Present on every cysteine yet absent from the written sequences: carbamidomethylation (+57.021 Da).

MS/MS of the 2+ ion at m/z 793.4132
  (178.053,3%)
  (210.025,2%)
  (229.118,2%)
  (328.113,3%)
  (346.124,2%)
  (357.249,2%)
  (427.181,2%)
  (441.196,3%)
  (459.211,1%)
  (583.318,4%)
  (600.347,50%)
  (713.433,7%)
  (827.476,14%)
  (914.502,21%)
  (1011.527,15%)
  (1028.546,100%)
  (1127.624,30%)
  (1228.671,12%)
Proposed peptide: IDETVNSNIPTNLR
P(correct): 99%
Chemical formula: C66H112N20O25
Mass error: +0.7 ppm
Share of listed intensity explained: 97%
Backbone bonds with an ion: 8 of 13
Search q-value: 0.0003
Protein match: Fibrinogen beta chain (FGB, P02675)
Position in protein: 183-196
Order not fixed by the main ion series: I1-D2, P10-R14
Marked peaks: 600.35 y5, 713.43 y6 +I, 827.48 y7 +N, 914.50 y8 +S, 1028.55 y9 +N, 1127.62 y10 +V, 1228.67 y11 +T, 229.12 b2 +ID, 459.21 b4 +ET, 583.32 y5-NH3, 1011.53 y9-NH3, 441.20 b4-H2O, 328.11 internal DET-H2O, 346.12 internal DET

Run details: Taxonomy: Homo sapiens. Sample details: clinical group: ovarian cancer metastasis; extract: ECM enrichment, urea solubilization, trypsin digest. Protease for the digest: trypsin. Data were collected on Q Exactive.